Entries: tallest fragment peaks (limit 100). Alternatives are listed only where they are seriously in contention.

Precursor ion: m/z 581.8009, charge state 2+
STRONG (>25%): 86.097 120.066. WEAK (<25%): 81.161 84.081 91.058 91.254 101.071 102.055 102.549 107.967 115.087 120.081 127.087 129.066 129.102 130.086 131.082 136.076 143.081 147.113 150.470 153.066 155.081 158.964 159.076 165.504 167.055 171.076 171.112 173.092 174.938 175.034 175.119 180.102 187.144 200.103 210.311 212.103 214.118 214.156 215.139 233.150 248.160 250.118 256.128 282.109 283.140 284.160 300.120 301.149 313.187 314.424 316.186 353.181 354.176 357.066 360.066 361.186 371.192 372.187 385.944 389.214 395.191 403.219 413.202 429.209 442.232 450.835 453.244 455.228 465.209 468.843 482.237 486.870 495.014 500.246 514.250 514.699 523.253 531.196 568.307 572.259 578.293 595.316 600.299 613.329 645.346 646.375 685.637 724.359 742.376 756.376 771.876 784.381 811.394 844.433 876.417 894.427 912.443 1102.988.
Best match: AAGTAQIESTLT - confident
Mods: none
Theoretical neutral mass: 1161.5877 Da
Error: -0.4 ppm
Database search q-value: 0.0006
Neutral mass: 1161.587 Da
Termini: one end was not made by the enzyme
Assignments:
86.097	L/I immonium
101.071	Q immonium
102.055	y1-H2O
115.087	a2
120.066	y1
129.066	int AG
131.082	int GT-CO
143.081	b2
155.081	int TA-H2O
159.076	int GT
173.092	int TA
200.103	b3
215.139	y2-H2O
233.150	y2
283.140	b4-H2O
301.149	b4
313.187	int AQI
316.186	y3-H2O
353.181	int QIE-H2O
354.176	b5-H2O
371.192	int QIE
372.187	b5
403.219	y4-H2O
442.232	int AQIE
482.237	b6-H2O
500.246	b6
595.316	b7-H2O
613.329	b7
645.346	y6-H2O
724.359	b8-H2O
742.376	b8
811.394	b9-H2O
844.433	y8-H2O
912.443	b10-H2O

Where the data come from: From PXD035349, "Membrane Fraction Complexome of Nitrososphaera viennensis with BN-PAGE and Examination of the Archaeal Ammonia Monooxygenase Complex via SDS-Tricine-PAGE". The sample under study is from Nitrososphaera viennensis EN76. Membrane fractions were isolated by ultracentrifugation, solubilised with DDM and separated by 3-12% BN-PAGE or 15% SDS-Tricine-PAGE. Gel bands were reduced, alkylated and digested with trypsin, chymotrypsin or GluC, then desalted on C18 StageTips. Analysis by nanoLC-MS/MS on a Q Exactive HF-X with HCD. Sample details: strain: EN76; material: membrane fraction; medium: freshwater medium with ammonium chloride and pyruvate; setting: continuous bioreactor culture; extract: n-dodecyl-beta-D-maltoside solubilised membrane proteins, gel bands. The protein sample was treated with trypsin for digestion. Charge deconvolution was applied to those fragments whose charge was readable.